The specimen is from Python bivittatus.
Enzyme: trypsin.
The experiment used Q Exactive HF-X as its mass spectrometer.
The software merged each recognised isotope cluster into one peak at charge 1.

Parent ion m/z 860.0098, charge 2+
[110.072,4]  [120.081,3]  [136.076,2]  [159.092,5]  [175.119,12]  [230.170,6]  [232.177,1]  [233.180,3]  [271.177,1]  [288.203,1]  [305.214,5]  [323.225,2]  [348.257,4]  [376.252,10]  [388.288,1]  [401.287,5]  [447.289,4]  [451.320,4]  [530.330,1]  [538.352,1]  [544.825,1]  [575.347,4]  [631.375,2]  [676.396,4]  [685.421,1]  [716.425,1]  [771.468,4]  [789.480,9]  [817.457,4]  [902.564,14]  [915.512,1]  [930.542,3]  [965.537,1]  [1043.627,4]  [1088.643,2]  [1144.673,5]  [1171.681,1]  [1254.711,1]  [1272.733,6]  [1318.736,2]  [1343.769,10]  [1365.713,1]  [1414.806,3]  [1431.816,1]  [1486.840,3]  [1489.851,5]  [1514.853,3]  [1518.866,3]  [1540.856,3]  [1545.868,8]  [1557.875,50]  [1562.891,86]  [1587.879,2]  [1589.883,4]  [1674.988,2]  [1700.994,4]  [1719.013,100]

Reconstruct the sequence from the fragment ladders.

Neutral mass 1718.005 Da (precursor m/z 860.0098, 2+).

y series (read from the C-terminus; start 19.018, water plus a proton):
y1 175.119: +156.101 = R
y2 288.203: +113.084 = L/I
y3 401.287: +113.084 = L/I
y4 530.330: +129.043 = E
y5 631.375: +101.045 = T
y6 817.457: +186.082 = W
y7 930.542: +113.085 = L/I
y8 1043.627: +113.085 = L/I
y9 1144.673: +101.046 = T
y10 1272.733: +128.060 = Q
y11 1343.769: +71.036 = A
Last y ion to MH+: 375.24 = A with the terminal +304.21

b ladder, read from the N-terminal end, beginning with a proton (1.007):
b1 376.252: +375.245 = A with the terminal +304.21
b2 447.289: +71.037 = A
b3 575.347: +128.058 = Q
b4 676.396: +101.049 = T
b5 789.480: +113.084 = L/I
b6 902.564: +113.084 = L/I
b7 1088.643: +186.079 = W
b9 1318.736: +230.093 = possibly E + T, or M + V (order not shown)
b10 1431.816: +113.080 = L/I
MH+ less water exceeds the last b ion by 269.19, corresponding to possibly L/I + R (order not shown)

Calculated mass 1718.005 Da; matched peptide [TMTpro]-AAQTLLWTELIR. The mass differences alone cannot distinguish L from I.

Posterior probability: 99%
Fragment ions:
| m/z | ion |
|---|---|
| 159.092 | immonium W |
| 175.119 | y1 |
| 271.177 | y2-NH3 |
| 288.203 | y2 |
| 305.214 | cleaved tag |
| 348.257 | a1 |
| 376.252 | b1 |
| 401.287 | y3 |
| 447.289 | b2 |
| 530.330 | y4 |
| 575.347 | b3 |
| 631.375 | y5 |
| 676.396 | b4 |
| 771.468 | b5-H2O |
| 789.480 | b5 |
| 817.457 | y6 |
| 902.564 | b6 |
| 930.542 | y7 |
| 1043.627 | y8 |
| 1088.643 | b7 |
| 1144.673 | y9 |
| 1171.681 | b8-H2O |
| 1254.711 | y10-H2O |
| 1272.733 | y10 |
| 1318.736 | b9 |
| 1343.769 | y11 |
| 1431.816 | b10 |
| 1719.013 | parent |